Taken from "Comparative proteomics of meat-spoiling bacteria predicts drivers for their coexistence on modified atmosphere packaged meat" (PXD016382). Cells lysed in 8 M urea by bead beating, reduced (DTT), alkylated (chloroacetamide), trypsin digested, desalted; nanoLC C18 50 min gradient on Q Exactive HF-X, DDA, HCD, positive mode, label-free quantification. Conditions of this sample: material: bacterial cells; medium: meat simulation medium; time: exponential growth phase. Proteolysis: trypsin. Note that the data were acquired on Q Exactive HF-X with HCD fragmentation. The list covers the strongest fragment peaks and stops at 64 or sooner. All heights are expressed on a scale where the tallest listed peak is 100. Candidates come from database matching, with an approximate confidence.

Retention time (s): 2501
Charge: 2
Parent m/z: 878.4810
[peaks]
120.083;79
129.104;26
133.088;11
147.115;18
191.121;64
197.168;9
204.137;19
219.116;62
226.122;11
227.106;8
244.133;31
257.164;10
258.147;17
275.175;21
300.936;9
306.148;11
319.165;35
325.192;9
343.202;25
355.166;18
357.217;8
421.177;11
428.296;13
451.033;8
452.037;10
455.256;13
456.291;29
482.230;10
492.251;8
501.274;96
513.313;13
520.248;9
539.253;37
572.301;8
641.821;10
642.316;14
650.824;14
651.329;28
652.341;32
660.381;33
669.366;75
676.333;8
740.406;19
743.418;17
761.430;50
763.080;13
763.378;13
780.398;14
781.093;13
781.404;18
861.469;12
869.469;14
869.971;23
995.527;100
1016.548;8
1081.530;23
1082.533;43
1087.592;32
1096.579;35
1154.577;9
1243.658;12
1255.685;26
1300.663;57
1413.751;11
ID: KDVLGFTPSAAPAPEQK
Est. probability: 99%
Modified residues: none; Formula: C79H126N20O25; Calculated monoisotopic mass: 1754.9203 Da; Matched intensity: 63%; Cleavages seen: 11 of 16; Residues whose order the peaks leave open: K1-D2, P8-A10, P12-A13, P14-E15
Peak labels:
147.115  y1
275.175  y2
501.274  y4
669.366  y6
740.406  y7
995.527  y10
1096.579  y11
1243.658  y12
1300.663  y13
1413.751  y14
244.133  b2
343.202  b3
456.291  b4
513.313  b5
660.381  b6
761.430  b7
1016.548  b10
1087.592  b11
1255.685  b13
129.104  y1-H2O
257.164  y2-H2O
258.147  y2-NH3
652.341  y6-NH3
226.122  b2-H2O
227.106  b2-NH3
325.192  b3-H2O
743.418  b7-H2O
869.469  precursor-H2O++
869.971  precursor-NH3++
306.148  int GFT
355.166  int PEQ
120.083  immonium F